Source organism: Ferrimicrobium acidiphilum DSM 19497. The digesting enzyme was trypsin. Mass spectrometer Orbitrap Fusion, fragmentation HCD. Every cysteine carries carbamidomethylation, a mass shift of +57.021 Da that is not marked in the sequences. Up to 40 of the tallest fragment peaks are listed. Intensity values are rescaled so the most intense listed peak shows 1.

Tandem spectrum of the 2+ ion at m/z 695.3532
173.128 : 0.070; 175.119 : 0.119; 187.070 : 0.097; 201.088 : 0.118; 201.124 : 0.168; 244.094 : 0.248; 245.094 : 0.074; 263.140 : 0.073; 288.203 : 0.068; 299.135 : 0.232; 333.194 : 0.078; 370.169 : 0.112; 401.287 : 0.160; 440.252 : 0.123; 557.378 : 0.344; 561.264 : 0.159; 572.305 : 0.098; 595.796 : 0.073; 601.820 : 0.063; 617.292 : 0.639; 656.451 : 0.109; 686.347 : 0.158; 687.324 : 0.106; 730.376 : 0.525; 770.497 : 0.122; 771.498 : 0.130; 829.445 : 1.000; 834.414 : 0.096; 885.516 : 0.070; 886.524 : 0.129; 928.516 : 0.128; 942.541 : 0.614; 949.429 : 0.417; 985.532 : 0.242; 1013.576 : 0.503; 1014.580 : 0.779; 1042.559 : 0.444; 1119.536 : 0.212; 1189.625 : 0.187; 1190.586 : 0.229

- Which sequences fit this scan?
  AEFGGVVLPSEER, probability 99%

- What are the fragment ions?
  175.119: y1; 201.088: b2; 561.264: b6; 617.292: y5; 686.347: prec-H2O^2+; 730.376: y6; 829.445: y7; 928.516: y8; 985.532: y9; 1042.559: y10; 1189.625: y11

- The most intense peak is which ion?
  Identity of m/z 829.445: y7 - the last 7 residues (VLPSEER), charge 1+.